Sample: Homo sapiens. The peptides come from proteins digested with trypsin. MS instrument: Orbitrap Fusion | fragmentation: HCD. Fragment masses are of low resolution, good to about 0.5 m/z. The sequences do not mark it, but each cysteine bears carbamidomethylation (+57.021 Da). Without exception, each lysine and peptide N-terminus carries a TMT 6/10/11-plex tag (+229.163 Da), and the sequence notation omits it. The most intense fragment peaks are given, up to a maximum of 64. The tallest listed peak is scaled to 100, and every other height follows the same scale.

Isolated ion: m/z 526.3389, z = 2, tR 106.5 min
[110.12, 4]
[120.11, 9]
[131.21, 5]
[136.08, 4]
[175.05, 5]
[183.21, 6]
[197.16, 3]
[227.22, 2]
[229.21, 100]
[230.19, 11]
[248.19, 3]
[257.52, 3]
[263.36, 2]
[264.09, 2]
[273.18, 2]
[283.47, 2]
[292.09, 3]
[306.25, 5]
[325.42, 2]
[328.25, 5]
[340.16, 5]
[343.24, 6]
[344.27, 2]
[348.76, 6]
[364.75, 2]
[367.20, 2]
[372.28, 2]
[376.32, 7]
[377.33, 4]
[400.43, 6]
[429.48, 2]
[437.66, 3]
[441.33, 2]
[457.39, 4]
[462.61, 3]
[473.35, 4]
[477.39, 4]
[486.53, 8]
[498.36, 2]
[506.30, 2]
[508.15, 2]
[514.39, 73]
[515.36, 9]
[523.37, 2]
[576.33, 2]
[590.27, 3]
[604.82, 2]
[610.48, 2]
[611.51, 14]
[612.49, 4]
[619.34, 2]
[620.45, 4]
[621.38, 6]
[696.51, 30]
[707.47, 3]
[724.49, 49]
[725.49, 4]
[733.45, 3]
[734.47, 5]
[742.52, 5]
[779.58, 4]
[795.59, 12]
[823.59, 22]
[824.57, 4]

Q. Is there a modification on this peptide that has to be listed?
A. No, none.

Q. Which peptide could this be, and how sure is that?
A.
- LGNPIVPL (very strong)

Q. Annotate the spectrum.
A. 229.21 [y2], 514.39 [b3], 724.49 [b5], 696.51 [a5], 823.59 [b6], 611.51 [b4], 795.59 [a6], 515.36 [b3 13C], 343.24 [b1], 400.43 [b2], 328.25 [y3], 725.49 [b5 13C], 824.57 [b6 13C], 612.49 [b4 13C], 707.47 [b5-17], 372.28 [a2], 441.33 [y4]

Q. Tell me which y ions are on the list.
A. y2, y3 and y4.

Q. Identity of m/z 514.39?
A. Identity of m/z 514.39: b3 - the first 3 residues (LGN), charge 1+.

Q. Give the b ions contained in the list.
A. b1, b2, b3, b4, b5 and b6.